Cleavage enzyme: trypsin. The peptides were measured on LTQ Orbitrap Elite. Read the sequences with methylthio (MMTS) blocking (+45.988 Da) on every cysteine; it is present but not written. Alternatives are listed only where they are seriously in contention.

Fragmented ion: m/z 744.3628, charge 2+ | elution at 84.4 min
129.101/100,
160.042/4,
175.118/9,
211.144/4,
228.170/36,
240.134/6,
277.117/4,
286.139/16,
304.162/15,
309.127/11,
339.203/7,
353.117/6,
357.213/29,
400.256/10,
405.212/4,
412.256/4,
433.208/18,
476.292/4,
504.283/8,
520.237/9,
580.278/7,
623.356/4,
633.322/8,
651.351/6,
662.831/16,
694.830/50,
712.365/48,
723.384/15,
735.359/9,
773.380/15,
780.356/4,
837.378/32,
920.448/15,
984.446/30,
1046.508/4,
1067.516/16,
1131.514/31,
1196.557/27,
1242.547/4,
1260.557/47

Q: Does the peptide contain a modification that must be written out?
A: Yes. Modification entry: oxidation on M7.

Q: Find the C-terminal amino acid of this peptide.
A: It is arginine (R).

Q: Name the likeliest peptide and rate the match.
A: VKEFFGM[Oxidation]LSEER (prob. 99%)

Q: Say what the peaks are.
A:
y1	175.118
y2	304.162
y3	433.208
y4	520.237
y5	633.322
y6	780.356
y7	837.378
y8	984.446
y9	1131.514
y10	1260.557
y11^2+	694.830
b2	228.170
b3	357.213
b4	504.283
b5	651.351
y7-CH4SO	773.380
y8-CH4SO	920.448
y9-CH4SO	1067.516
y10-CH4SO	1196.557
y10-H2O	1242.547
y11-CH4SO^2+	662.831
b2-NH3	211.144
b3-H2O	339.203
a5	623.356
prec-CH4SO^2+	712.365
prec-H2O^2+	735.359
internal EF	277.117
internal KEF	405.212

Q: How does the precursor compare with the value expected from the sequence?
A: The error is -1.1 ppm, given a calculated m/z of 744.3636.